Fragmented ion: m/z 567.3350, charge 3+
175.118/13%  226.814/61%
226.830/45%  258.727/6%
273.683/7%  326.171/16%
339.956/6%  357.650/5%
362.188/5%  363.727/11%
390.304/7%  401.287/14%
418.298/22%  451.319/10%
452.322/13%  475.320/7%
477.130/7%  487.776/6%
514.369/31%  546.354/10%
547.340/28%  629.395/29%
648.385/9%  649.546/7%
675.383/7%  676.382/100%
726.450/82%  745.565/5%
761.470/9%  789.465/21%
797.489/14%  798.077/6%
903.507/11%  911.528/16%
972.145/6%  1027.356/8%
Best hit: (+304.21)-LQ(+0.98)ELNAPDIIIR
Match probability: 98%
Calculated monoisotopic mass: 1698.9841 Da; Backbone bonds with an ion: 10 of 11; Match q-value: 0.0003; Organism: Bdellovibrio bacteriovorus; Measured neutral mass: 1698.983 Da; Stretches of unproven order: none
Annotated peaks:
m/z 175.118: y1
m/z 326.171: int. PDI
m/z 363.727: y6^2+
m/z 390.304: a1
m/z 401.287: y3
m/z 418.298: b1
m/z 514.369: y4
m/z 547.340: b2
m/z 629.395: y5
m/z 648.385: a3
m/z 676.382: b3
m/z 726.450: y6
m/z 761.470: a4
m/z 789.465: b4
m/z 797.489: y7
m/z 903.507: b5
m/z 911.528: y8

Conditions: Proteolysis was carried out with trypsin. Note that the instrument was Orbitrap Fusion Lumos.